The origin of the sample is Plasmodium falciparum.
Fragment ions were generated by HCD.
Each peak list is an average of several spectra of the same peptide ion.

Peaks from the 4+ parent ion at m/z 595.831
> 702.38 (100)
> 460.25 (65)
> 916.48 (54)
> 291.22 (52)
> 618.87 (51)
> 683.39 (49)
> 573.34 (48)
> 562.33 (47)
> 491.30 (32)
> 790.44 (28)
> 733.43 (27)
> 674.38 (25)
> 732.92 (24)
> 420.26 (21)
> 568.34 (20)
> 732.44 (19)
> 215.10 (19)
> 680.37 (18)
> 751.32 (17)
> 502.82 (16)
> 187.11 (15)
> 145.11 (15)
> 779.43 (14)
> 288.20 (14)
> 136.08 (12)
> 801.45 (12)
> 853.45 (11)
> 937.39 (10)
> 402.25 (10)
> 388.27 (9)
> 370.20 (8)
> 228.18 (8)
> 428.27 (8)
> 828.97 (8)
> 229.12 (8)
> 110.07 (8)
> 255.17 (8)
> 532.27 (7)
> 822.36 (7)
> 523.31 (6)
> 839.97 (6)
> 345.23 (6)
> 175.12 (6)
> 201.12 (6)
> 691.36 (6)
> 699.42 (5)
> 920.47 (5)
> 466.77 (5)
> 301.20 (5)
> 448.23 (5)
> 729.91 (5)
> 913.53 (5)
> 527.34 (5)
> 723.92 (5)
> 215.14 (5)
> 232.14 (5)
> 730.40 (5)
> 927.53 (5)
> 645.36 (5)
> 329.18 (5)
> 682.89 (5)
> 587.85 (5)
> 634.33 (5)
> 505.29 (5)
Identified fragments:
| m/z | ion |
|---|---|
| 702.38 | b5 |
| 460.25 | b3 |
| 916.48 | b7 |
| 291.22 | y1 |
| 618.87 | y9^2+ |
| 683.39 | y10^2+ |
| 573.34 | b4 |
| 562.33 | y4 |
| 491.30 | y3 |
| 790.44 | y12^2+ |
| 733.43 | y11^2+ isotope |
| 674.38 | y10-H2O^2+ |
| 732.92 | y11^2+ |
| 420.26 | y2 |
| 568.34 | y8^2+ |
| 732.44 | y6 |
| 215.10 | VD internal |
| 502.82 | y7^2+ |
| 187.11 | VD-CO internal |
| 145.11 | tag ion |
| 801.45 | b6 |
| 853.45 | b13^2+ |
| 402.25 | y2-H2O |
| 229.12 | LD internal |
| 839.97 | y13^2+ |
| 345.23 | b2 |
| 201.12 | LD-CO internal |
| 723.92 | y11-H2O^2+ |
| 232.14 | b1 |
| 634.33 | ETMK(itraq4) internal |
| 505.29 | TMK(itraq4) internal |
Putative IDs:
- (itraq4)-SLDLEVDVETMK(itraq4)GIAAEK(itraq4) 0.99
Modifications: an iTRAQ 4-plex tag on the N-terminus, an iTRAQ 4-plex tag on K12 and an iTRAQ 4-plex tag on K18 | Molecular formula: C95[13C]9H178N23[15N]3O34S | Theoretical neutral mass: 2379.2932 Da | Explained intensity: 77% | Cleavages seen: 17 of 17 | From protein: High molecular weight rhoptry protein 3 (RhopH3, Q8I395) | Species: Plasmodium falciparum